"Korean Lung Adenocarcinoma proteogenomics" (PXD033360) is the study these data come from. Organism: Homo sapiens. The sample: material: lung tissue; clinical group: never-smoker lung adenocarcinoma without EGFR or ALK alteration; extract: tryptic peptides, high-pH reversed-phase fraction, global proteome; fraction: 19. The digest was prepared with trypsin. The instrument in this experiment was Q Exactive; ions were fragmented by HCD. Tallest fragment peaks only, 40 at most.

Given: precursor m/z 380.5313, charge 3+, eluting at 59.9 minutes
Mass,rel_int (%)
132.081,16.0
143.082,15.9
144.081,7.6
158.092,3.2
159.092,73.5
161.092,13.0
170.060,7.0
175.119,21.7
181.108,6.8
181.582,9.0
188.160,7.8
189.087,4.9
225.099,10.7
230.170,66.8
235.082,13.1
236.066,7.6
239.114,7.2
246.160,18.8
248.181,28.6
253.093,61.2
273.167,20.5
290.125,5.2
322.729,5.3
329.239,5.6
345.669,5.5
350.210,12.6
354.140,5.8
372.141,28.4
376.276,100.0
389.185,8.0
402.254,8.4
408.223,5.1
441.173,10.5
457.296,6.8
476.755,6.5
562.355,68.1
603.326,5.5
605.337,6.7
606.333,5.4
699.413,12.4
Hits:
* STHDHWK[+229.1629] (prob. 0.90)
Formula: C48[13C]4H75N14[15N]O14 | Calculated mass: 1138.5722 Da | Precursor error: -0.2 ppm | Matched intensity: 64% | Cleavages seen: 4 of 6 | From protein: Inorganic pyrophosphatase (PPA1, Q15181) | Taxon: Homo sapiens | Precursor neutral mass: 1138.572 Da | Stretches of unproven order: S1-T2, H3-D4
Interpreted peaks: y1 at 376.276, imm(W) at 159.092, y2 at 562.355, cleaved tag at 230.170, int. HD at 253.093, y2-NH3^2 at 273.167, a2 at 161.092, y3^2 at 350.210, y3 at 699.413, int. HD-CO at 225.099, b4 at 441.173, int. TH at 239.114, int. THD at 354.140, b2 at 189.087